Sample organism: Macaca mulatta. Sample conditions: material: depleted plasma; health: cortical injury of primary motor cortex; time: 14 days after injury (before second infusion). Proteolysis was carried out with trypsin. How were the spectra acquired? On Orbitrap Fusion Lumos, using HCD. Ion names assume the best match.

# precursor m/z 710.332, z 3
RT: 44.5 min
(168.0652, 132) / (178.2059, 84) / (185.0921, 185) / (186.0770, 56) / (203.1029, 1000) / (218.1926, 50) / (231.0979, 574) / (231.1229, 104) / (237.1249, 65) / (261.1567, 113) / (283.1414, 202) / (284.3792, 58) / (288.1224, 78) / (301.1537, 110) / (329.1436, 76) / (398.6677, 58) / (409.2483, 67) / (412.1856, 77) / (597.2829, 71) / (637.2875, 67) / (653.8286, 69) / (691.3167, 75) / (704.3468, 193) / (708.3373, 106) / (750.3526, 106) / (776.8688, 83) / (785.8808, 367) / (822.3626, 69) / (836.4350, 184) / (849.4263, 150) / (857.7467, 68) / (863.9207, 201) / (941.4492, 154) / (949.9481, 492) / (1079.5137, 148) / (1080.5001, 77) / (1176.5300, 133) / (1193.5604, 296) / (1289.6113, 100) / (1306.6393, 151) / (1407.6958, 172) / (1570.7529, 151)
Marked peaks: 261.1567 -> y2; 708.3373 -> y5; 836.4350 -> y6; 1079.5137 -> y8; 1193.5604 -> y9; 597.2829 -> y9++; 1306.6393 -> y10; 653.8286 -> y10++; 1407.6958 -> y11; 704.3468 -> y11++; 1570.7529 -> y12; 785.8808 -> y12++; 863.9207 -> y14++; 949.9481 -> y16++; 231.0979 -> b2; 288.1224 -> b3; 691.3167 -> y5-NH3; 1176.5300 -> y9-NH3; 1289.6113 -> y10-NH3; 776.8688 -> y12-H2O++; 941.4492 -> y16-NH3++; 203.1029 -> a2
What it could be:
  TEGDGVYTLNNEKQW[+31.9898]TNK (confidence 85%)
  something unlisted (confidence 15%)
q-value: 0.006; Observed mass: 2127.974 Da